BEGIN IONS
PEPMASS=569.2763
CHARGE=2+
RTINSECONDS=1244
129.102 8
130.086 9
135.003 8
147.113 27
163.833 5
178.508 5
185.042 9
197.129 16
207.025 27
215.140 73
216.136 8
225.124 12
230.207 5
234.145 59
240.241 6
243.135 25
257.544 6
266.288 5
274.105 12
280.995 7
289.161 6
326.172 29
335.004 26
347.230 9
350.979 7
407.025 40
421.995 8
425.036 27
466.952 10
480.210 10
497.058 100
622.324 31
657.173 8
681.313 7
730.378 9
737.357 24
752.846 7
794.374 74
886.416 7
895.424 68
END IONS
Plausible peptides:
1) ELTGDM(ox)QLSK | confident
Molecular formula: C46H80N12O19S; Protein: Activating signal cointegrator 1 complex subunit 3 (ASCC3, Q8N3C0); Species: Homo sapiens; Residues the ladder does not order: E1-L2, M6-Q7
Annotated peaks:
mz,ion
147.113,y1
234.145,y2
347.230,y3
622.324,y5
737.357,y6
794.374,y7
895.424,y8
243.135,b2
129.102,y1-H2O
130.086,y1-NH3
216.136,y2-H2O
730.378,y7-CH4SO
225.124,b2-H2O
326.172,b3-H2O
215.140,a2
274.105,internal TGD

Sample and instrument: Sample from Homo sapiens. The protease used was trypsin. MS/MS fragmentation: HCD.